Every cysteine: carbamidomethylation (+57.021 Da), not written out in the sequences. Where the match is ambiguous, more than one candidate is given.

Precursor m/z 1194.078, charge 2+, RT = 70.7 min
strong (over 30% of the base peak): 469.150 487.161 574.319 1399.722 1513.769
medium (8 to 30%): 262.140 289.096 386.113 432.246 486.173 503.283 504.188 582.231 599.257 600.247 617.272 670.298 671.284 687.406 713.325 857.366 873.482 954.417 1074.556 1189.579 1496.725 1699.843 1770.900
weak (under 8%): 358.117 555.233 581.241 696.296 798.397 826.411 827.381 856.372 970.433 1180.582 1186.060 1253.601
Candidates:
#1 QCNTLAWNPLDSNWLAAGLDK (prob. 99%)
Modifications: only the fixed ones
Calculated mass: 2386.1376 Da
Explained intensity: 77%
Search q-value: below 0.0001
Taxon: Homo sapiens
Precursor neutral mass: 2386.141 Da
Peak assignments:
y2	262.140
b2	289.096
b3-NH3	386.113
y4	432.246
b4-H2O	486.173
b4-NH3	487.161
y5	503.283
b4	504.188
y6	574.319
b5-H2O	599.257
b5-NH3	600.247
b5	617.272
b6-H2O	670.298
b6-NH3	671.284
y7	687.406
internal PLDSNW	713.325
b7-H2O	856.372
b7-NH3	857.366
y8	873.482
y10	1074.556
y11	1189.579
y13	1399.722
y14-NH3	1496.725
y14	1513.769
y15	1699.843

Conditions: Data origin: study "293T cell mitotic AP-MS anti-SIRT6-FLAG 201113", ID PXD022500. Taxon: Homo sapiens. Sample details: strain: HEK293T; material: cells; treatment: paclitaxel (mitotic arrest); time: mitosis; medium: DMEM with 10% fetal bovine serum; extract: anti-FLAG immunoprecipitation, in-gel digest. The enzyme used for digestion was trypsin. Acquired on Q Exactive HF with HCD.